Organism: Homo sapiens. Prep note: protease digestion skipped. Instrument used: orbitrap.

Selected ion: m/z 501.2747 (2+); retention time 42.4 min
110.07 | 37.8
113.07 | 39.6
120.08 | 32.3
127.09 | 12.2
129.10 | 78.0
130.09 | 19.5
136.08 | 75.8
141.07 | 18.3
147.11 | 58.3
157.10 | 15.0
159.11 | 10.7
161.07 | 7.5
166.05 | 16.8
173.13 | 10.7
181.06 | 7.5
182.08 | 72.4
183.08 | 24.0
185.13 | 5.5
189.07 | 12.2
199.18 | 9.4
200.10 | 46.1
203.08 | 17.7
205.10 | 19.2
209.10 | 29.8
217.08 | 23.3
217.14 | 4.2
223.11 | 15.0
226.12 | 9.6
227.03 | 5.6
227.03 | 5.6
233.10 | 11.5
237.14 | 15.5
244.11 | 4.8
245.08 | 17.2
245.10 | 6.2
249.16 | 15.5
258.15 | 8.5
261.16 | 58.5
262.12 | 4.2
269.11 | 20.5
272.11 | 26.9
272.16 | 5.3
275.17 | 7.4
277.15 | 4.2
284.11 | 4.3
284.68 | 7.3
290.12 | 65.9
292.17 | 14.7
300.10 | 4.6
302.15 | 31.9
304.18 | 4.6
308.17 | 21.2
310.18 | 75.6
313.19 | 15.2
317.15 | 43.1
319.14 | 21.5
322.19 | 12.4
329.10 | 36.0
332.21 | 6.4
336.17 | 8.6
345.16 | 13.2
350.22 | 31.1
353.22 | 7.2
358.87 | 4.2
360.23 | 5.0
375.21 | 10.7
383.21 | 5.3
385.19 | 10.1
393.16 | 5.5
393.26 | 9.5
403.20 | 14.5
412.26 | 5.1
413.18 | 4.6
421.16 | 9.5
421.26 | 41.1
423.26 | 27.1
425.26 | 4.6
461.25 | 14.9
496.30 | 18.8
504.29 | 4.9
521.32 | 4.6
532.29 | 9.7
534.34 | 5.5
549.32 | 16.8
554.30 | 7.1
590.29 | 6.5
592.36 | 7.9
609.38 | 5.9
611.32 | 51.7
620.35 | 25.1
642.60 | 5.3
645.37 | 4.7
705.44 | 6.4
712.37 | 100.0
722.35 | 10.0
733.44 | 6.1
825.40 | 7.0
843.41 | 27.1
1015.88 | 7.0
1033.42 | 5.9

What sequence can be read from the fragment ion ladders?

The precursor sits at m/z 501.2747 with charge 2+, so the neutral mass is 1000.535 Da.

Reading the y ions from the C-terminus, with water plus a proton (19.018) as the start:
y1 182.08: +163.06 = Y
y2 269.11: +87.03 = S
y 590.29: +321.18 = a gap of unknown composition
Spacing between the final y ion and MH+: 411.25 = a gap of unknown composition

b ladder as read from the N-terminus, with a proton (1.007) as the base:
b2 200.10: +199.09 = a gap (could be A + Q, in either order)
b3 313.19: +113.09 = L/I
b4 412.26: +99.07 = V
b5 549.32: +137.06 = H
b6 620.35: +71.03 = A
b7 733.44: +113.09 = L/I
Whole peptide (MH+, less water) minus the last b ion: 250.09 = a gap (could be C + F, or S + Y, in either order)

Result: {199.09}LVHALSY, incomplete where a mass is shown. I and L are not distinguished.

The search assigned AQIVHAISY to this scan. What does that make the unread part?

199.09 Da is AQ, whose residues add up to 199.096.
Peptide mass: 1000.534 Da (calculated).

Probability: 0.99
Peak assignments: 110.07 [imm(H)], 136.08 [imm(Y)], 182.08 [y1+], 183.08 [b2-NH3+], 200.10 [b2+], 269.11 [y2+], 313.19 [b3+], 412.26 [b4+], 521.32 [a5+], 532.29 [b5-NH3+], 549.32 [b5+], 590.29 [y5+], 592.36 [a6+], 620.35 [b6+], 705.44 [a7+], 733.44 [b7+]
Probably mixed in: GTMTGMLYK (2+, m/z 501.24): 147.11 [y1+], 290.12 [b3+], 310.18 [y2+], 423.26 [y3+], 554.30 [y4+], 611.32 [y5+], 712.37 [y6+], 843.41 [y7+]